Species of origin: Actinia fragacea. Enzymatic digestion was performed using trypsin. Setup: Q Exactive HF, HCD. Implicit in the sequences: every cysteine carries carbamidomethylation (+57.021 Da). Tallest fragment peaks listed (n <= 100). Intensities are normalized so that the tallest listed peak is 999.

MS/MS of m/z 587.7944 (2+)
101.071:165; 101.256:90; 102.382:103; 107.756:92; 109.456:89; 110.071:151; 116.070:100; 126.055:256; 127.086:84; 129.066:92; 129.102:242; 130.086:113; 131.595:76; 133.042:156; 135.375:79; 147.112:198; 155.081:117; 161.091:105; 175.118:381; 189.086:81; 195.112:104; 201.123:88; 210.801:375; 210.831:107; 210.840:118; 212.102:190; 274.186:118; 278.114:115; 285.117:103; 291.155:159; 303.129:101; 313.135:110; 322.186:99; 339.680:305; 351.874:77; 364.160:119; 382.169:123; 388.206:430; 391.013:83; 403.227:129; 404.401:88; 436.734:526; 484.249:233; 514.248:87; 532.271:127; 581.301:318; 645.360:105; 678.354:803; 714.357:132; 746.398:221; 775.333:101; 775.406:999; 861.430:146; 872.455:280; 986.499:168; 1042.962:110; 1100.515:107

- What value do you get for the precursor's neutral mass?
  The calculation (m/z − 1.00728) × 2 returns 1173.574 Da.

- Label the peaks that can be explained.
  175.118 -> y1 +R | 484.249 -> y4 +PPD | 581.301 -> y5 +P | 678.354 -> y6 +P | 339.680 -> y6^2 | 775.406 -> y7 +P | 388.206 -> y7^2 | 872.455 -> y8 +P | 436.734 -> y8^2 | 986.499 -> y10 +GG | 189.086 -> b2 +ST | 303.129 -> b4 +GG | 285.117 -> b4-H2O | 382.169 -> b5-H2O | 161.091 -> a2 | 127.086 -> int GP-CO | 155.081 -> int GP | 195.112 -> int PP | 212.102 -> int GGP

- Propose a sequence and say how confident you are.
  STGGPPPPPPDR
Match confidence: very strong, 99%

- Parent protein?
  Basic proline-rich protein-like (LOC116296730, A0A6P8I7J9, Actinia tenebrosa), residues 249 to 260.

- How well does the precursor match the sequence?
  m/z (calc) = 587.7962; error = -3.1 ppm.

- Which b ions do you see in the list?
  b2 and b4.

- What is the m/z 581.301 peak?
  The m/z 581.301 peak is y5, meaning the last 5 residues (PPPDR), charge 1+.